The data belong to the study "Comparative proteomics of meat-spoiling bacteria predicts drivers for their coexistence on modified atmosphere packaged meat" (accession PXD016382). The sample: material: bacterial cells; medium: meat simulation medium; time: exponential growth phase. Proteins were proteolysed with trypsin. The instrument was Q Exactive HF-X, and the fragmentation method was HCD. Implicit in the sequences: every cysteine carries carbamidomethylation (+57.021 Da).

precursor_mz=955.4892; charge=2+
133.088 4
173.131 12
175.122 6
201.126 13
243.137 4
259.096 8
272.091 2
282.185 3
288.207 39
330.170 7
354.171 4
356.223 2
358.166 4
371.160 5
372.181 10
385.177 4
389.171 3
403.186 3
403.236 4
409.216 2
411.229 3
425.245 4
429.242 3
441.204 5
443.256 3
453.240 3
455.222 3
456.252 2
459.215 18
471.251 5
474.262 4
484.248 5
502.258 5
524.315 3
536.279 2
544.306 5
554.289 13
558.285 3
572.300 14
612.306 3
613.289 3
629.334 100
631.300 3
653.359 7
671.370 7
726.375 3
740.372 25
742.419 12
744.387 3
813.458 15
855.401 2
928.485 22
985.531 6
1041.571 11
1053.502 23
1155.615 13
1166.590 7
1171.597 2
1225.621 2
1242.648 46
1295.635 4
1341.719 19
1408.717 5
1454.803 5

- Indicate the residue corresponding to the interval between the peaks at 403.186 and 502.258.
  It works out to 99.072, which fits valine (V) (residue mass 99.068).

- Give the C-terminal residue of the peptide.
  K (lysine).

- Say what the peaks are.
  409.216 = y3 +FDK | 740.372 = y6 +PSF | 855.401 = y7 +D | 1053.502 = y9 +PT | 1166.590 = y10 +L | 1295.635 = y11 +E | 1408.717 = y12 +L | 201.126 = b2 +LS | 403.186 = b4 +DS | 502.258 = b5 +V | 744.387 = b7 +LE | 385.177 = b4-H2O | 484.248 = b5-H2O | 726.375 = b7-H2O | 173.131 = a2 | 474.262 = a5

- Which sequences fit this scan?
  #1 LSDSVLELPTDPSFFDK (0.99)